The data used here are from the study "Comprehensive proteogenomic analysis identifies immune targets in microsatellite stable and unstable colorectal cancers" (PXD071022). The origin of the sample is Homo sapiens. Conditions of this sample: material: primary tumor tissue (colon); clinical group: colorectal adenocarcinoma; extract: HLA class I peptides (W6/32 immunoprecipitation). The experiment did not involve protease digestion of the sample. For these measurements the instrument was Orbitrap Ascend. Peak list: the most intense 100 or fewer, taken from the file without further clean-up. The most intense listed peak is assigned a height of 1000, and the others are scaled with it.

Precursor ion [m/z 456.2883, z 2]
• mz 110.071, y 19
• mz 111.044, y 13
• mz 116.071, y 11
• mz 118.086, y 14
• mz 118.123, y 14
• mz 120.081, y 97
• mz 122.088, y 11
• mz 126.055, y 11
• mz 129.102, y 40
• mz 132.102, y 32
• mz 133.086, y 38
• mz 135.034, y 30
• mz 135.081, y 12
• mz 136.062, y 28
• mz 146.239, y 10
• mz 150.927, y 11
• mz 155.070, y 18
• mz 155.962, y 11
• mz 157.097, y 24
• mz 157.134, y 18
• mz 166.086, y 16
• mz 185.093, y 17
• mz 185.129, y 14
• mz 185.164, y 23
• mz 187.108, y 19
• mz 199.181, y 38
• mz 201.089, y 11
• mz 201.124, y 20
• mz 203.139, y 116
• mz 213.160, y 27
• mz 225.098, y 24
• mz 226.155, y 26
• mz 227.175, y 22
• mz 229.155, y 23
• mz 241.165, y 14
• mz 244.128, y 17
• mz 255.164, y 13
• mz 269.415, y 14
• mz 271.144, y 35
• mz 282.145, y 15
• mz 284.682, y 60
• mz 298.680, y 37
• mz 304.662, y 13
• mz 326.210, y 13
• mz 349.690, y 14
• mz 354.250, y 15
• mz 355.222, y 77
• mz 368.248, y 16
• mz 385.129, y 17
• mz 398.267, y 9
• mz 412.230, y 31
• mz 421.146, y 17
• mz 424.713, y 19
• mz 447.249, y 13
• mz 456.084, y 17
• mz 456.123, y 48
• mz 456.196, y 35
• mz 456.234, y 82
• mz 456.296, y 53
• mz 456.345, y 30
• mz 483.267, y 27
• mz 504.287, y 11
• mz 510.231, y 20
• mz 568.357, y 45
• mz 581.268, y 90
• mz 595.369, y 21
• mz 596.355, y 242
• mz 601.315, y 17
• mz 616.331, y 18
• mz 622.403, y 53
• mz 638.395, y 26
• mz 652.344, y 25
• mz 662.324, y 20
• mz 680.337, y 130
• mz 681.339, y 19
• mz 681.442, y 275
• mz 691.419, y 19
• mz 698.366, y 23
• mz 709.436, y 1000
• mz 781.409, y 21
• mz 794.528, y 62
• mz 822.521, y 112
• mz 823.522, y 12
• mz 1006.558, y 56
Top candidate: SPARALLLA (favoured); else RTPGALLLA (outside chance)
More than one peptide fits the precursor and some of the fragments.
Observed mass: 910.562 Da
Interpreted peaks under the best match:
  709.436 b7
  681.442 a7
  596.355 b6
  203.139 y2
  822.521 b8
  355.222 b7++
  794.528 a8
  622.403 PARALL internal
  568.357 a6
  199.181 LL-CO internal
  298.680 b6++
  412.230 b4
  483.267 b5
  157.097 a2
  227.175 LL internal
  691.419 b7-H2O
  185.093 b2
  185.129 y2-H2O
  823.522 b8 13C